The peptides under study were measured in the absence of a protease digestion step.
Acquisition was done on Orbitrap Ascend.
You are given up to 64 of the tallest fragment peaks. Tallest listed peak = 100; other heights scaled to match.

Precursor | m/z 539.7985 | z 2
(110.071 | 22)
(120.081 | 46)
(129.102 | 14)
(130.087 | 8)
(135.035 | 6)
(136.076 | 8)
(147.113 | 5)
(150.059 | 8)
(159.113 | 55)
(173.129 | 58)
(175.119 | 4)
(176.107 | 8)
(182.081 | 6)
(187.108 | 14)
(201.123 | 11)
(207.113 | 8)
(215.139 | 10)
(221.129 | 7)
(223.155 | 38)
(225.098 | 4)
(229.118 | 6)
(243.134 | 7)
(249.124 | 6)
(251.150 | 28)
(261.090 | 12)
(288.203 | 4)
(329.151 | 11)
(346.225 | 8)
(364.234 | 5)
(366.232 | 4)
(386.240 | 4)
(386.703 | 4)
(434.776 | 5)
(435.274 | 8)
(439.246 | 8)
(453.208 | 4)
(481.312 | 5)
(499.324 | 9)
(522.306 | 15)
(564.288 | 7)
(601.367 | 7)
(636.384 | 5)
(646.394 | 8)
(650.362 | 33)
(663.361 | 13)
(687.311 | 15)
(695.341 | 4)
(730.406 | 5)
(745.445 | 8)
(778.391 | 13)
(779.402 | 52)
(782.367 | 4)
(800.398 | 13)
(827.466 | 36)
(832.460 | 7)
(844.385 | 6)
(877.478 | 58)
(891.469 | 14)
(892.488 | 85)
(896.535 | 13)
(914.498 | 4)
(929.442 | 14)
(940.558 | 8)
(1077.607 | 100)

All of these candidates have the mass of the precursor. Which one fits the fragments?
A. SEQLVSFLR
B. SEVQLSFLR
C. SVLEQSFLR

Candidate C: SVLEQSFLR. Matched b and y ions per candidate: 4 for A, 4 for B and 8 for C.

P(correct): 99%
Marked peaks:
175.12	y1
288.20	y2
435.27	y3
522.31	y4
650.36	y5
779.40	y6
892.49	y7
187.11	b2
159.11	a2
120.08	immonium F
Apparently also in the isolation window: FSSDHLIEM/2 at m/z 539.75, with y1 150.06, b6 687.31, b7 800.40, y7 844.39, b8 929.44